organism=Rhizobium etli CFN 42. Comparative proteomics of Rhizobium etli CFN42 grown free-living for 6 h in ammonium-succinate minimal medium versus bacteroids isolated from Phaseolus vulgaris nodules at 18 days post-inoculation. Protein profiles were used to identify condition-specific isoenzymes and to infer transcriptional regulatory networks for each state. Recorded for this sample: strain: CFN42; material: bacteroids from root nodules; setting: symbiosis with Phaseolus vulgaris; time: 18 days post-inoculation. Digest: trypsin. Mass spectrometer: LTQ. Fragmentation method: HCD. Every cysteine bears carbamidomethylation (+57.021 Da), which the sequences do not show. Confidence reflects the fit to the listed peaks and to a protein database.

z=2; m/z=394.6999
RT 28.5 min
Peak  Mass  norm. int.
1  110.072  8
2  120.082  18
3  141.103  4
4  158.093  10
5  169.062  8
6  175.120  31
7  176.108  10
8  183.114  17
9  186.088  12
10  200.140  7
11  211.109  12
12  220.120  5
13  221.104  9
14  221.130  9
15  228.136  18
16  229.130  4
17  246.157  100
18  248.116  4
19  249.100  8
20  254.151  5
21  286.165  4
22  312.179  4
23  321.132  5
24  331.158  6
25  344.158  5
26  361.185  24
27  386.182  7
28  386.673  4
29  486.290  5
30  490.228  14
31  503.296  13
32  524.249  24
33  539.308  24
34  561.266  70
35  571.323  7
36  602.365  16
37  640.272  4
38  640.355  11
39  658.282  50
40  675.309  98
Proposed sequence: INAEDAR
Posterior probability: 99%
Alternatives: none close
Mods: none; Elemental formula: C31H53N11O13; Calculated monoisotopic mass: 787.3824 Da; Explained intensity: 66%; Cleavages seen: 6 of 6; Protein: Biotin carboxylase (accCch, Q2K926); Order not shown by the fragments: none
Explained peaks:
158.093 → y1-NH3+
175.120 → y1+
186.088 → internal-NA
200.140 → a2+
211.109 → b2-NH3+
228.136 → b2+
229.130 → y2-NH3+
246.157 → y2+
344.158 → y3-NH3+
361.185 → y3+
490.228 → y4+
561.266 → y5+
658.282 → y6-NH3+
675.309 → y6+